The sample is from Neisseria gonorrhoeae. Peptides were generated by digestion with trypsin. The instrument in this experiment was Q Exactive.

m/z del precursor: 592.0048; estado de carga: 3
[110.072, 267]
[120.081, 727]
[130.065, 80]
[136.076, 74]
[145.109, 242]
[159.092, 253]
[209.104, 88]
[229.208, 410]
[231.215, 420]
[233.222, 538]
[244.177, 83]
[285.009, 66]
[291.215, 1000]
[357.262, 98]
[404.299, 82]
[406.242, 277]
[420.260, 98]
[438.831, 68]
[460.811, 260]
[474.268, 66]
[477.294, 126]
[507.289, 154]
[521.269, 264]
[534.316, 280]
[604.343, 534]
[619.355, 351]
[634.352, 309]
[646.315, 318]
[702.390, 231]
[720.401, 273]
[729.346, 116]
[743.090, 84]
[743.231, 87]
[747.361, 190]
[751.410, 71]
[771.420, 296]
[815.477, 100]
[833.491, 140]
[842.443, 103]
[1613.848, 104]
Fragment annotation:
* 291.215 = y1+ +K[iTRAQ4plex]
* 406.242 = y2+ +D
* 521.269 = y3+ +D
* 634.352 = y4+ +L
* 771.420 = y5+ +H
* 842.443 = y6+ +A
* 244.177 = b1+ +[iTRAQ4plex]-V
* 357.262 = b2+ +L
* 619.355 = b4+ +FD
* 720.401 = b5+ +T
* 833.491 = b6+ +L
* 702.390 = b5-H2O+
* 815.477 = b6-H2O+
* 209.104 = int AH
* 110.072 = Imm-H
* 120.081 = Imm-F
* 145.109 = intact tag
Possible peptides:
1. [iTRAQ4plex]-VLFDTLVAHLDDK[iTRAQ4plex] 0.99
Mods: an iTRAQ 4-plex tag on the N-terminus and an iTRAQ 4-plex tag on K13
Elemental formula: C76[13C]6H132N18[15N]2O23
Monoisotopic mass: 1772.9916 Da
Precursor error: +0.5 ppm
Matched intensity: 52%